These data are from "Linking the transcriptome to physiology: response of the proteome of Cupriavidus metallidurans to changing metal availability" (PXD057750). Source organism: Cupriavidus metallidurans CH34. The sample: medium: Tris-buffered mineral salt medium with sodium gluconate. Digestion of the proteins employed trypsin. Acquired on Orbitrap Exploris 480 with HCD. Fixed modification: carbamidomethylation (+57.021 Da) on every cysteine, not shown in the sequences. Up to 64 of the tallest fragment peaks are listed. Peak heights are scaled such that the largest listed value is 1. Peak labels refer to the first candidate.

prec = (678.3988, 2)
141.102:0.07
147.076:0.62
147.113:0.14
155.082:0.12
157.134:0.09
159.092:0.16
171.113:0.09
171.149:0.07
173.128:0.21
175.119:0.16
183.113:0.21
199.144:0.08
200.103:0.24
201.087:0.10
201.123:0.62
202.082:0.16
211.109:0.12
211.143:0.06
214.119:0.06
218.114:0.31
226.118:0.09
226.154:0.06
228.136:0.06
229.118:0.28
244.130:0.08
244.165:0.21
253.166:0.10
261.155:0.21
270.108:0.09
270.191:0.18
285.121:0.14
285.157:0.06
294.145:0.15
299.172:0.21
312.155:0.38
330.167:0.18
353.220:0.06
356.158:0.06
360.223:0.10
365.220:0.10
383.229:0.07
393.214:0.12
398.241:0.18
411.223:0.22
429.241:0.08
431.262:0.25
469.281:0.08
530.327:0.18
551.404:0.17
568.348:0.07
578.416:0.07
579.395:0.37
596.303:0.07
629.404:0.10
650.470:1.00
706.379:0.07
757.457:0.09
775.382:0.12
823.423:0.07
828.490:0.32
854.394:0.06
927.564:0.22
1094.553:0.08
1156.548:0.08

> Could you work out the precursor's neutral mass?
1354.783 Da [(m/z − 1.00728) × 2].

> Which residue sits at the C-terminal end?
Residue: lysine (K).

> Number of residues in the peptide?
13 residues long.

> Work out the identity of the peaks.
- 147.113: y1+
- 201.123: a2+
- 211.109: b2-H2O+
- 229.118: b2+
- 244.130: y2-NH3+
- 261.155: y2+
- 285.157: internal AVN
- 299.172: internal VAQ
- 312.155: b3-H2O+
- 330.167: b3+
- 360.223: y3+
- 398.241: internal VVAQ
- 411.223: b4-H2O+
- 429.241: b4+
- 431.262: y4+
- 530.327: y5+
- 629.404: y6+
- 757.457: y7+
- 828.490: y8+
- 927.564: y9+

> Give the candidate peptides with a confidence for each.
EVTVVAQVVAVNK
ID confidence: 99%

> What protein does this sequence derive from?
DUF5666 domain-containing protein (Rmet_1705, Q1LMP0), residues 131 to 143.

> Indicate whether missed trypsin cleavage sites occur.
Zero.

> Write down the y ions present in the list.
y1, y2, y3, y4, y5, y6, y7, y8 and y9.